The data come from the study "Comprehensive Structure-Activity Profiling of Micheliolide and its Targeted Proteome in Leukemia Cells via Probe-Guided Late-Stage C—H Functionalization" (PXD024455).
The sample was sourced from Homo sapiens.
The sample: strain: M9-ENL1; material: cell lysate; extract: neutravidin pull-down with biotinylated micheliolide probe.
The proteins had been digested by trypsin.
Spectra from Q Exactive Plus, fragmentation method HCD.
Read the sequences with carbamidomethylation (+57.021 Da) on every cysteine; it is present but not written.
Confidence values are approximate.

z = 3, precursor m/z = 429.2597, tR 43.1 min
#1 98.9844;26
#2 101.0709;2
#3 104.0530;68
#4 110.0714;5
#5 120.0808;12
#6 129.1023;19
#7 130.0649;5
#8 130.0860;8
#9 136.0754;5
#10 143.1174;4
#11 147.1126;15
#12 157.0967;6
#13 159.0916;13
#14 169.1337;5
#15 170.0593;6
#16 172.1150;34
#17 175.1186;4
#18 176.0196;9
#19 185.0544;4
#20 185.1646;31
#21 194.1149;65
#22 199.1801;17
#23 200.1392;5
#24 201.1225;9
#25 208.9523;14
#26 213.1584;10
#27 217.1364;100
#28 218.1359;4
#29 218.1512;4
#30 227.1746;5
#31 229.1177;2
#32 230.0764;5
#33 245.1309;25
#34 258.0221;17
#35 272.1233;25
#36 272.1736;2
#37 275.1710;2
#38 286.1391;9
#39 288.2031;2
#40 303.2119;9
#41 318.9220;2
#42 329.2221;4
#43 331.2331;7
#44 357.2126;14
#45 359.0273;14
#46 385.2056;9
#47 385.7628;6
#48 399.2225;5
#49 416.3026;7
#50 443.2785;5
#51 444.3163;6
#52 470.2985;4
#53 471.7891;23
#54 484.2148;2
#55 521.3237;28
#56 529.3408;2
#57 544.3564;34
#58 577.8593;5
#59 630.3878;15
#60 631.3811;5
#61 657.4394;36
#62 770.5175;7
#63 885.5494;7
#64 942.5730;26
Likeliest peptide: MLVGDIIQIRK [very high, 99%]
Modified residues: none
Monoisotopic mass: 1284.7588 Da
Cleavages seen: 10 of 10
From protein: Dedicator of cytokinesis protein 2 (DOCK2, Q92608)
Protein positions: 385-395
Species: Homo sapiens
Observed mass: 1284.757 Da
Order not fixed by the main ion series: none
Annotation: immonium Q 101.0709, immonium M 104.0530, y1-H2O+ 129.1023, y1-NH3+ 130.0860, y1+ 147.1126, VG internal 157.0967, LV-CO internal 185.1646, II-CO internal 199.1801, y3-NH3++ 200.1392, DI-CO internal 201.1225, LV internal 213.1584, a2+ 217.1364, II internal 227.1746, DI internal 229.1177, b2+ 245.1309, VGD internal 272.1233, GDI internal 286.1391, y2+ 303.2119, y5++ 329.2221, LVGD internal 385.2056, y6++ 385.7628, GDII internal 399.2225, y3+ 416.3026, y7++ 443.2785, y8++ 471.7891, y9++ 521.3237, y4+ 544.3564, y10++ 577.8593, y5+ 657.4394, y6+ 770.5175, y7+ 885.5494, y8+ 942.5730